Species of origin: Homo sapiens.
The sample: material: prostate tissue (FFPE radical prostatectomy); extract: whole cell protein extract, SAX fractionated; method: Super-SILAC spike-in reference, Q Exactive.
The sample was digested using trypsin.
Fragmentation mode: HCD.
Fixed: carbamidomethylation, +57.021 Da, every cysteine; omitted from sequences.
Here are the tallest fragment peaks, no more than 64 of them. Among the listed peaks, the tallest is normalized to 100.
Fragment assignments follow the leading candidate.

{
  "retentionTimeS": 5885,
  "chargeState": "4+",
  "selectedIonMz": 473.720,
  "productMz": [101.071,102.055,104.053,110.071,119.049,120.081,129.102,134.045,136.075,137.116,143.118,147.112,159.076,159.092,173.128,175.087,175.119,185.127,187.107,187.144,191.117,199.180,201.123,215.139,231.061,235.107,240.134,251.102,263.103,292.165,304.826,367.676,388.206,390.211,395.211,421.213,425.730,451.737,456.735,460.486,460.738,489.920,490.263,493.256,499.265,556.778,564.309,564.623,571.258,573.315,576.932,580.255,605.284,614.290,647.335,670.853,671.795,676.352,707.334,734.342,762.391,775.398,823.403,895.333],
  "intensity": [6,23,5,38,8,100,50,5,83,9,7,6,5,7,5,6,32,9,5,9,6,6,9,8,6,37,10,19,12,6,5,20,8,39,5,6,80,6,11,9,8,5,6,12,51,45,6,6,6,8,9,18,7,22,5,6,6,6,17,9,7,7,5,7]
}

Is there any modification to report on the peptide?
Yes, this peptide has deamidation on N5.

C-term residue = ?
R, that is, arginine.

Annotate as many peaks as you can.
- y1, 175.119
- y6²⁺, 390.211
- y7²⁺, 425.730
- y8²⁺, 499.265
- y9²⁺, 556.778
- y10²⁺, 614.290
- y14³⁺, 576.932
- b2, 292.165
- b7, 895.333
- y6-NH3, 762.391
- y8-H2O²⁺, 490.263
- y10-H2O²⁺, 605.284
- internal-AS, 159.076
- internal-N(deam)D, 231.061
- internal-SF, 235.107
- internal-DF, 263.103
- Imm-E, 102.055
- Imm-F, 120.081
- Imm-Y, 136.075

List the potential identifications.
YKEEN(deam)DDFASFRVDR, 98%

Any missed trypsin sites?
Yes, 2: after K2 and R12.

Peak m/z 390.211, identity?
m/z 390.211, ion y6²⁺, the last 6 residues (SFRVDR), charge 2+.

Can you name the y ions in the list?
y1, y6, y7, y8, y9, y10 and y14.

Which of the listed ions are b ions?
b2 and b7.